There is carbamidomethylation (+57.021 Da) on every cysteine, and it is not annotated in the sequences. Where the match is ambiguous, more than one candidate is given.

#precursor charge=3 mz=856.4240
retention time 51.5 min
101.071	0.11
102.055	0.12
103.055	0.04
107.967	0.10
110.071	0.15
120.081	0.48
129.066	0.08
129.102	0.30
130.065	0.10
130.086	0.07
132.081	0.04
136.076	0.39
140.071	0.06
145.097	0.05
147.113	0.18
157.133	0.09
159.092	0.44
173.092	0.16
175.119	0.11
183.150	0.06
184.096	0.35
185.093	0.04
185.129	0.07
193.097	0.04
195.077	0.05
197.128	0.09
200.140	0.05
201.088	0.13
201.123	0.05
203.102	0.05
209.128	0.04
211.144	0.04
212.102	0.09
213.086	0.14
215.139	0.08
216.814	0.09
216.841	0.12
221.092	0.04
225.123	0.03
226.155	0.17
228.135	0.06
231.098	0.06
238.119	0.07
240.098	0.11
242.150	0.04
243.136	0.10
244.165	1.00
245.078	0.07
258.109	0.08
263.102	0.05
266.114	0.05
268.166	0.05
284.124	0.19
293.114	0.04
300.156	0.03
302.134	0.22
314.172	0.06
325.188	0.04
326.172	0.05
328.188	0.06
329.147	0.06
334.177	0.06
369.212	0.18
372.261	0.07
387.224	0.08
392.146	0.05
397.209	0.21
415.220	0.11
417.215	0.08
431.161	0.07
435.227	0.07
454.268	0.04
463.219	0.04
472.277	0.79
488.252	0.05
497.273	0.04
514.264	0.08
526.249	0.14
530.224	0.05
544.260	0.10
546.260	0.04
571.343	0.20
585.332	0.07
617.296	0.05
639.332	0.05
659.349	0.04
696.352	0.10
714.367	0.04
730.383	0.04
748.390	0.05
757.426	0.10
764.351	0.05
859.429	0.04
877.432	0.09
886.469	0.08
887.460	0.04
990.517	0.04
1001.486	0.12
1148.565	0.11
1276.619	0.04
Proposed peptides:
#1 ETAIELGYLTAEQFDEWVK(+100.02)PK	secure
Chemical formula: C118H175N25O39 | Calculated mass: 2566.2479 Da | Precursor mass error: +0.9 ppm | Share of listed intensity explained: 74% | Bond coverage: 16 of 20
Identified fragments: y2 244.17, y3 472.28, immonium F 120.08, immonium W 159.09, immonium Y 136.08, y1-H2O 129.10, b3 302.13, b4-H2O 397.21, y4 571.34, b3-H2O 284.12, y1 147.11, y2-H2O 226.16, internal TA 173.09, b5-H2O 526.25, b2-H2O 213.09, internal AE 201.09, y7 1001.49, a1 102.06, b4 415.22, y8 1148.57, internal EQ-H2O 240.10, immonium Q 101.07, y5 757.43, internal IE 243.14, b5 544.26, b7-H2O 696.35, b8 877.43, internal LT-H2O 197.13, internal AI-CO 157.13, internal LT 215.14, internal WVK(+100.02) 514.26, y6 886.47, a4 387.22, internal EQ 258.11, internal AI 185.13, internal DE 245.08, y1-NH3 130.09, y6-NH3(2+) 435.23, b2 231.10, internal LGY 334.18, internal AEQ 329.15, internal VK(+100.02) 328.19, internal AIE 314.17, internal FDE 392.15, internal FD 263.10, b6-H2O 639.33, internal TA-CO 145.10, internal DEWV 530.22, internal K(+100.02)P 326.17, a2 203.10, internal GY 221.09, b8-H2O 859.43, y9 1276.62, internal ELGY 463.22, internal GY-CO 193.10, b7 714.37, b9 990.52, y3-H2O 454.27, internal IE-H2O 225.12, internal ELG 300.16

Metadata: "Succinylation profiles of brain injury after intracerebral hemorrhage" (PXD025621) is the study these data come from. Sample source (organism): Mus musculus. Recorded for this sample: strain: C57BL/6; material: brain tissue; treatment: sham (saline injection); time: 3 days after surgery; extract: succinyllysine-enriched peptides. Digestion: trypsin. Mass spectrometer Q Exactive HF, fragmentation HCD.